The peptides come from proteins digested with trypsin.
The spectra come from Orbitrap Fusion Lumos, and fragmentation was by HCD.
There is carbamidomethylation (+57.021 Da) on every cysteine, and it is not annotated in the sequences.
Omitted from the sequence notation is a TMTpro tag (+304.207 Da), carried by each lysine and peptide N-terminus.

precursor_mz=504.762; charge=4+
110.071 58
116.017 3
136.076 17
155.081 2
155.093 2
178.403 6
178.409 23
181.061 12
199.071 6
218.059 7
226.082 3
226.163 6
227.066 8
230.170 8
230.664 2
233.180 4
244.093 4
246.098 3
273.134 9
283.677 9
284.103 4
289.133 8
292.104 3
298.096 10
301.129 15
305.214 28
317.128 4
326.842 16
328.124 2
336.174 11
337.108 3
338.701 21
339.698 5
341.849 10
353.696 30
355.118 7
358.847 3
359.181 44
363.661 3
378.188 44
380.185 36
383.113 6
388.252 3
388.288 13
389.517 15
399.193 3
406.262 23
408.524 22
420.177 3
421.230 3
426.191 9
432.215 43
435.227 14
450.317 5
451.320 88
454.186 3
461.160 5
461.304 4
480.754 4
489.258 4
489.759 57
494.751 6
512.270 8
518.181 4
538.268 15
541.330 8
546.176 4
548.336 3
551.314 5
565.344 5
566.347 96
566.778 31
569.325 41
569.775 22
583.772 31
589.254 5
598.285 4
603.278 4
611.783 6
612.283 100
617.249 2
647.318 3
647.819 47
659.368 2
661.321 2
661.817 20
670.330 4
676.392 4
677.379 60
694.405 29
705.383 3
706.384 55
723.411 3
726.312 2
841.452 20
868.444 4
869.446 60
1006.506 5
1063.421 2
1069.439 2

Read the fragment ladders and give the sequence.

A neutral mass of 2015.019 Da follows from the precursor at m/z 504.762 with charge 4+.

Starting from water plus a proton (19.018), the y series reads from the C-terminus:
y1 451.320: +432.302 = K(+304.21)
y2 566.347: +115.027 = D
y3 694.405: +128.058 = Q
MH+ minus the last y ion: 1321.62 = an unread stretch

Start at 1.007 (a proton) and follow the b series from the N-terminus:
b1 406.262: +405.255 = T with the terminal +304.21
b2 569.325: +163.063 = Y
b3 706.384: +137.059 = H
b4 869.446: +163.062 = Y
b5 1006.506: +137.060 = H

b 1006.506 plus y 694.405 differs from the neutral mass plus two protons by 316.12 = a gap (could be C(+57.02) + R, in either order)

These steps get as far as TYHYH[316.12]QDK, leaving the gaps open.

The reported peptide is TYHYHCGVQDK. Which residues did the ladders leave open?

C(cam)GV accounts for the 316.12 gap (calc. 316.121).
Calculated mass 2015.018 Da; observed 2015.019 Da.

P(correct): 99%
Identified fragments: imm H = 110.071, imm Y = 136.076, internal CG = 218.059, y1++ = 226.163, internal QD = 244.093, internal YH-CO = 273.134, y2++ = 283.677, internal HC = 298.096, internal YH = 301.129, cleaved tag = 305.214, internal CGV = 317.128, b5+++ = 336.174, y3-H2O++ = 338.701, b3++ = 353.696, internal HCG = 355.118, b6+++ = 389.517, b1 = 406.262, b7+++ = 408.524, b4++ = 435.227, y1 = 451.320, internal HCGV = 454.186, internal YHC = 461.160, b5-H2O++ = 494.751, internal YHCG = 518.181, a2 = 541.330, y2-H2O = 548.336, b2-H2O = 551.314, y2 = 566.347, b2 = 569.325, b6++ = 583.772, b7-H2O++ = 603.278, b7++ = 612.283, y8-NH3++ = 647.318, b8++ = 661.817, y3-H2O = 676.392, y3-NH3 = 677.379, y3 = 694.405, b3 = 706.384, a4 = 841.452, b4 = 869.446, b5 = 1006.506